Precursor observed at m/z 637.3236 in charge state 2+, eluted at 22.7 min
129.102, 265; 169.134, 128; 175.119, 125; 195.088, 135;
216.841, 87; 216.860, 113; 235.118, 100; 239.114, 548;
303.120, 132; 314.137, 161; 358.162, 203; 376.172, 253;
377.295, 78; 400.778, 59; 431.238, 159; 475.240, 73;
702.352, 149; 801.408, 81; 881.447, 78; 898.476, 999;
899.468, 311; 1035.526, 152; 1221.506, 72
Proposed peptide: THHPVAAEAGQR [0.99]
Mass error: +0.2 ppm | Matched intensity: 64% | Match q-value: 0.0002 | Stretches of unproven order: T1-H2, A6-E8, A9-Q11
Peaks accounted for:
  175.119 y1
  235.118 internal-HP
  239.114 b2
  358.162 b3-H2O
  376.172 b3
  431.238 y4
  702.352 y7
  801.408 y8
  881.447 y9-NH3
  898.476 y9
  1035.526 y10

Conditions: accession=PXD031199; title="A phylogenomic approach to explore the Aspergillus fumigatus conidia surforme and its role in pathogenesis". Conditions of this sample: material: conidial surface peptides (trypsin shaving); medium: potato dextrose agar. The proteins were cleaved with trypsin. Recorded on Q Exactive HF.